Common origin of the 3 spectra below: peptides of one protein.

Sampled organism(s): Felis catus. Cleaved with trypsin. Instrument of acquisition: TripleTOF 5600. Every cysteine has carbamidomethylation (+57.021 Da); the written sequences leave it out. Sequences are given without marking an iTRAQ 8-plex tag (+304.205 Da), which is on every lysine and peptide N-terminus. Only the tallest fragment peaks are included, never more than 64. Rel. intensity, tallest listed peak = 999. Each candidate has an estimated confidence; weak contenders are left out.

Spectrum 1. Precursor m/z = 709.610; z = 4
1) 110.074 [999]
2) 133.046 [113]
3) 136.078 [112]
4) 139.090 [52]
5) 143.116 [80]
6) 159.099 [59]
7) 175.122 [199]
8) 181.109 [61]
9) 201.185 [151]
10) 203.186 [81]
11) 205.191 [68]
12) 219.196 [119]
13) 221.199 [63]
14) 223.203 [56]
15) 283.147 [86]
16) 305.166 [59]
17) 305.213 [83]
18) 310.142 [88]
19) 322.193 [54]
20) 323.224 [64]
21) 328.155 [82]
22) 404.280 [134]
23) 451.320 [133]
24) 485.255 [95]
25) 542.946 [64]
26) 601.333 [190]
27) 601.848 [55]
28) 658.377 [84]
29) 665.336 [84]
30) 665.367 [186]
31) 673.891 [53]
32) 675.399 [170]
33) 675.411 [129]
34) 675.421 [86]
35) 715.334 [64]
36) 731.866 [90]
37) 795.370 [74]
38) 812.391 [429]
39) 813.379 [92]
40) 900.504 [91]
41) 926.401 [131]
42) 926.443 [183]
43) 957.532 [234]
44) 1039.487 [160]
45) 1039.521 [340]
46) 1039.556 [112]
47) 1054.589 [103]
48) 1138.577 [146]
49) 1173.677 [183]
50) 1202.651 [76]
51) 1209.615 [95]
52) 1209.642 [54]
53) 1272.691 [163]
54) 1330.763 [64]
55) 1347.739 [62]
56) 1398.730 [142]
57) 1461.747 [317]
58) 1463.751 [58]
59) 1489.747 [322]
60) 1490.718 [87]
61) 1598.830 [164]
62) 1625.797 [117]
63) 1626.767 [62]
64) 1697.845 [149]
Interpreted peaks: y1 at 175.122, y2 at 322.193, y3 at 485.255, y5 at 715.334, y6 at 812.391, y7 at 926.443, y8 at 1039.521, y9 at 1138.577, y10 at 1209.615, b1 at 404.280, b3 at 675.411, b5 at 900.504, b6 at 957.532, b7 at 1054.589, b8^2 at 601.333, b9 at 1272.691, b10^2 at 665.367, b11 at 1489.747, b12^3 at 542.946, b13 at 1697.845, y2-17 at 305.166, y6-17 at 795.370, y11-17^2 at 665.336, b3-17 at 658.377, a11 at 1461.747, Y immonium at 136.078, tag ion at 305.213
Best hit: VRDPQGPFAGCHAVLNPTEYFR
Certainty: very strong
Other possibilities: none found

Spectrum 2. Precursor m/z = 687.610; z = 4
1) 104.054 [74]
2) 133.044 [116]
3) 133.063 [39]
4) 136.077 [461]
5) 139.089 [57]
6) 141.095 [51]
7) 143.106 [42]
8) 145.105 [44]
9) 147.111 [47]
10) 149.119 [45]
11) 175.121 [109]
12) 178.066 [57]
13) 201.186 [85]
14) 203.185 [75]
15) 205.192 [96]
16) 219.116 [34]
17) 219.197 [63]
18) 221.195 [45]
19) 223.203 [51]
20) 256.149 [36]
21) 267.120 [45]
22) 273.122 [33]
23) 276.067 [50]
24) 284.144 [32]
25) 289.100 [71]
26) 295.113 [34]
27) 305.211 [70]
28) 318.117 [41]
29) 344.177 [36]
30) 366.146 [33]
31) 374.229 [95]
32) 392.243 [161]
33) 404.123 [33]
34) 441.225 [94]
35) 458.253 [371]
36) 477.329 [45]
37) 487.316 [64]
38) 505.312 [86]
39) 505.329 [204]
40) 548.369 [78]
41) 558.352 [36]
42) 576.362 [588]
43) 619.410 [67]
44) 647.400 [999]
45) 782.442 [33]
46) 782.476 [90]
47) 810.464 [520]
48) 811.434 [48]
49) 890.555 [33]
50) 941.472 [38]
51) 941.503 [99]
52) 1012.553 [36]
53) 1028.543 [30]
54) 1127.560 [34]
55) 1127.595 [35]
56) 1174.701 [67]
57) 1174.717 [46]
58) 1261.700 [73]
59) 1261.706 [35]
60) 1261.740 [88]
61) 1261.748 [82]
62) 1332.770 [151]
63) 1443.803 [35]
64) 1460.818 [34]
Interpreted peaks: y1 at 175.121, y3 at 458.253, y4 at 890.555, y8 at 1174.701, y9 at 1261.740, y10 at 1332.770, y11 at 1460.818, b1 at 392.243, b2 at 505.329, b3 at 576.362, b4 at 647.400, b5 at 810.464, b6 at 941.503, b7 at 1012.553, b8 at 1127.560, y2-17 at 344.177, y3-17 at 441.225, y11-17 at 1443.803, b2-18 at 487.316, b3-18 at 558.352, a2 at 477.329, a3 at 548.369, a4 at 619.410, a5 at 782.476, internal DC at 276.067, internal YM at 295.113, internal AYM at 366.146, internal DCQ at 404.123, M immonium at 104.054, C(cam) immonium at 133.044, Y immonium at 136.077, tag ion at 305.211
Best hit: SLAAYMADCQASGGAVKPWR
Certainty: very strong
Other possibilities: none found

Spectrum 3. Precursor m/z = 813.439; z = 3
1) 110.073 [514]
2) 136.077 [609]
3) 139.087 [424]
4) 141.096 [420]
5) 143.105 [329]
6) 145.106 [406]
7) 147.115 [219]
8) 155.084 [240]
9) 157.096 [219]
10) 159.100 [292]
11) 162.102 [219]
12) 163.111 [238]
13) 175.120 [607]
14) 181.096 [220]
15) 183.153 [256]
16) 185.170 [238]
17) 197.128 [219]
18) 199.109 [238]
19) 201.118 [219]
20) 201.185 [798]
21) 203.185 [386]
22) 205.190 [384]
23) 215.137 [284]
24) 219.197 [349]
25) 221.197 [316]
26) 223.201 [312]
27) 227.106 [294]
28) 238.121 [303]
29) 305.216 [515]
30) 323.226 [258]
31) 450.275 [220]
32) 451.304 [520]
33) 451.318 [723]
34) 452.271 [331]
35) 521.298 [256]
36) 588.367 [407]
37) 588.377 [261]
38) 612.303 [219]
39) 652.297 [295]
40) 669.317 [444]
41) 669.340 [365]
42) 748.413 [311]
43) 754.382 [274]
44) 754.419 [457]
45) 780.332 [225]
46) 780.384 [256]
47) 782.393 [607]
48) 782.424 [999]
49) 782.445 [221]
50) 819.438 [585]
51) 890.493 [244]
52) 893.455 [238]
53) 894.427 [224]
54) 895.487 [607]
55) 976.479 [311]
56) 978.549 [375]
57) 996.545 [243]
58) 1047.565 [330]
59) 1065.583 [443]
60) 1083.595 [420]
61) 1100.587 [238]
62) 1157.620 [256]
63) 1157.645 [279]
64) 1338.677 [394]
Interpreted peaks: y1 at 451.318, y2 at 588.377, y3 at 748.413, y4 at 819.438, y5 at 890.493, y8 at 1157.645, b2 at 612.303, b3 at 669.340, b4 at 782.424, b5 at 895.487, b6 at 996.545, b7 at 1083.595, b10 at 1338.677, b6-18 at 978.549, b7-18 at 1065.583, a4 at 754.419, H immonium at 110.073
Best hit: FCGLLTSPTGPLAACHK
Certainty: very strong
Other possibilities: none found

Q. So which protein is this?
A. VWFD domain-containing protein (FCGBP, A0ABI8AHQ9).